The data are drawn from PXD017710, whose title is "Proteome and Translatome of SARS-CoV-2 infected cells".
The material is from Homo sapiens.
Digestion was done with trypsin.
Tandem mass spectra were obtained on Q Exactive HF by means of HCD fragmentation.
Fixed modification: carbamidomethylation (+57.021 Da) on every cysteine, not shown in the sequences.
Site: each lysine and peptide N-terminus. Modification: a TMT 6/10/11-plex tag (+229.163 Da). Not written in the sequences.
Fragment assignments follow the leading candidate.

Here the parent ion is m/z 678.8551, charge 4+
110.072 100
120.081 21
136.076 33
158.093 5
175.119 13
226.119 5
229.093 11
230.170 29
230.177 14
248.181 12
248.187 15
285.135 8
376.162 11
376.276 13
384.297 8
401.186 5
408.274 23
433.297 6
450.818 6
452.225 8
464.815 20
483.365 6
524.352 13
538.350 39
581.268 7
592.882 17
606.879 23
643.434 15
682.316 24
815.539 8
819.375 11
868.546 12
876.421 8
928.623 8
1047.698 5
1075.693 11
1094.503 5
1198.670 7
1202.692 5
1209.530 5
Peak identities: 175.12 y1 +R, 452.23 y3 +YN, 581.27 y4 +E, 682.32 y5 +T, 819.38 y6 +H, 1094.50 y9 +GAF, 1209.53 y10 +D, 815.54 b3 +KVE, 408.27 b3^2, 928.62 b4 +L, 464.82 b4^2, 1075.69 b5 +F, 538.35 b5^2, 606.88 b6^2 +H, 158.09 y1-NH3, 401.19 y6-H2O^2, 1047.70 a5, 285.14 int FH, 110.07 imm(H), 120.08 imm(F), 136.08 imm(Y), 230.17 whole tag
Proposed sequence: KVELFHYQDGAFHTEYNR
Probability correct: 0.99
Modified residues: only the fixed ones; Precursor mass error: +1.9 ppm; Bond coverage: 11 of 17; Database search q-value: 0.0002; From protein: Protein disulfide-isomerase A5 (PDIA5, Q14554); Residues: 107-124; Order taken from the database: K1-E3, Y7-Q8, G10-F12, Y16-N17